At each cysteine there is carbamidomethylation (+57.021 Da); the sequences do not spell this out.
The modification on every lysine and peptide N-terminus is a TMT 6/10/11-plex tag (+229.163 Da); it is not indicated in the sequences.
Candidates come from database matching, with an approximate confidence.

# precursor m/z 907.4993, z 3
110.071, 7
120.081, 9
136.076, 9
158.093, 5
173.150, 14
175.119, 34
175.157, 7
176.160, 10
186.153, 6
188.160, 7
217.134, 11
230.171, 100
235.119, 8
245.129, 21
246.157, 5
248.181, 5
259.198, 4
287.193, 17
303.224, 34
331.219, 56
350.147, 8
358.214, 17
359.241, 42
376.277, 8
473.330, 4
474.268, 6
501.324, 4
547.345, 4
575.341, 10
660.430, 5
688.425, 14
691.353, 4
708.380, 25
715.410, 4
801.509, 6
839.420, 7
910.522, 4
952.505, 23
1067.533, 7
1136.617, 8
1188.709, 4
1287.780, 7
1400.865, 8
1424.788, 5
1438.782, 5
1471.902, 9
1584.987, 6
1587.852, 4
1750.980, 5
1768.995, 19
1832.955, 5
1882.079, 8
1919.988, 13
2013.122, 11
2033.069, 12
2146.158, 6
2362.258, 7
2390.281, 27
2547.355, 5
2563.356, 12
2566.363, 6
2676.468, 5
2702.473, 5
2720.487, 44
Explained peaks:
110.071 → immonium H
120.081 → immonium F
136.076 → immonium Y
158.093 → y1-NH3
175.119 → y1
217.134 → int(PF-CO)
230.171 → tag ion
235.119 → int(PH)
245.129 → int(PF)
246.157 → y2
303.224 → a1
331.219 → b1
350.147 → int(PHD)
358.214 → int(PFL)
359.241 → y3
474.268 → y4
547.345 → a3
575.341 → b3
660.430 → a4
688.425 → b4
691.353 → y6-NH3
708.380 → y6
801.509 → b5
839.420 → y7
952.505 → y8
1067.533 → y9
1424.788 → y10
1587.852 → y11
1750.980 → b12-H2O
1768.995 → b12
1832.955 → y14
1882.079 → b13
1919.988 → y15
2013.122 → b14
2033.069 → y16
2146.158 → y17
2362.258 → b17
2390.281 → y19
2720.487 → parent
Suggested sequence: TPFLLSGTSYKDLMPHDLAR - confident, 99%
PTMs: only the fixed ones; Error: -0.5 ppm; Explained intensity: 79%; From protein: Trifunctional enzyme subunit beta, mitochondrial (HADHB, P55084)

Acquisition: In terms of species, the sample is from Homo sapiens. Sample conditions: strain: iPSC line with NKX2-1 GFP and SFTPC tdTomato reporters; material: iPSC-derived alveolar epithelial type 2 cells; genotype: doxycycline-inducible KRAS G12D in AAVS1; extract: whole proteome; tmt mix: doxycycline vs vehicle. Proteins were proteolysed with trypsin. Acquisition was done on Q Exactive HF-X. The peak lists were processed by MaxQuant, which moves fragments of known charge to their 1+ m/z.